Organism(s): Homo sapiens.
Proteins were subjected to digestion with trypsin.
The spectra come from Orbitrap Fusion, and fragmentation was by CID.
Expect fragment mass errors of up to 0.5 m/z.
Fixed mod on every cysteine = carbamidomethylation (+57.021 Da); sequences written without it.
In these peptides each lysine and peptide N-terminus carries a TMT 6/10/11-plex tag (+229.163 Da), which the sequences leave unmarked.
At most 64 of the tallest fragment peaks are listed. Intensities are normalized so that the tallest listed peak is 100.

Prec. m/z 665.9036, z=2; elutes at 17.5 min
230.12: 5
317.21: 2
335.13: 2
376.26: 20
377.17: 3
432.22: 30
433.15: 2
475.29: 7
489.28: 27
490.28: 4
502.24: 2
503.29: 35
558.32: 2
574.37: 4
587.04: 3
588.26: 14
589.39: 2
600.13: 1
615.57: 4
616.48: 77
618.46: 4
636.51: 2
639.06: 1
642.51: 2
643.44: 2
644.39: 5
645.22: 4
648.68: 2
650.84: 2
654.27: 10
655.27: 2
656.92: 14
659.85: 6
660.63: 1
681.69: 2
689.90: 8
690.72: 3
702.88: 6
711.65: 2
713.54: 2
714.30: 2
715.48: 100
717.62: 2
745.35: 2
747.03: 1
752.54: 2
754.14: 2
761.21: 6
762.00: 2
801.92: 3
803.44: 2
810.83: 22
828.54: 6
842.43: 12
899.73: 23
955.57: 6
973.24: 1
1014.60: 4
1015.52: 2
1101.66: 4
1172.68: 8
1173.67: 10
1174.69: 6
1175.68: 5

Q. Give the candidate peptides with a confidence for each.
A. SDAIPELK
Certainty: very strong

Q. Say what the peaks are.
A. 376.26 -> y1+ | 489.28 -> y2+ | 618.46 -> y3+ | 715.48 -> y4+ | 828.54 -> y5+ | 899.73 -> y6+ | 1014.60 -> y7+ | 432.22 -> b2+ | 503.29 -> b3+ | 616.48 -> b4+ | 842.43 -> b6+ | 955.57 -> b7+ | 475.29 -> a3+ | 656.92 -> parent-H2O++ | 377.17 -> y1+ isotope | 433.15 -> b2+ isotope | 490.28 -> y2+ isotope | 1015.52 -> y7+ isotope